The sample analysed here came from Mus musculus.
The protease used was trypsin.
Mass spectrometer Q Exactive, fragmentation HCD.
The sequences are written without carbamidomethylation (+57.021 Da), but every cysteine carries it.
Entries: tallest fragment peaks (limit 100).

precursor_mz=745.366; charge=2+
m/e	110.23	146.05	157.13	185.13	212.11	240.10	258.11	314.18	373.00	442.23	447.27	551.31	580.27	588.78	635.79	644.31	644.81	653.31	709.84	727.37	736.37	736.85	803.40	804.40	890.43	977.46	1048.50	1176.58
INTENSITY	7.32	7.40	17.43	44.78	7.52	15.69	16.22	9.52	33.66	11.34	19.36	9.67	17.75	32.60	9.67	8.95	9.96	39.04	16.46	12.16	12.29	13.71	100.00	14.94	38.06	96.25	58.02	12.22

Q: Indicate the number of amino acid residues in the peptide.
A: Length: 15 residues.

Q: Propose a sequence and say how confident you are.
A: ALEQASSPSGN(deam)GSRK - probable

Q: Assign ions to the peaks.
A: 447.27 -> y4; 803.40 -> y8; 890.43 -> y9; 977.46 -> y10; 1048.50 -> y11; 1176.58 -> y12; 588.78 -> y12++; 653.31 -> y13++; 709.84 -> y14++; 185.13 -> b2; 314.18 -> b3; 442.23 -> b4; 580.27 -> y12-NH3++; 644.31 -> y13-H2O++; 157.13 -> a2; 736.37 -> precursor-H2O++; 736.85 -> precursor-NH3++; 240.10 -> int EQ-H2O; 258.11 -> int EQ; 644.81 -> y13-H2O++ isotope

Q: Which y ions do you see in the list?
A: y4, y8, y9, y10, y11, y12, y13 and y14.

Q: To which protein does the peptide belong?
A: Three-prime repair exonuclease 1 (Trex1, Q91XB0), residues 161 to 175.

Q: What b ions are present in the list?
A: b2, b3 and b4.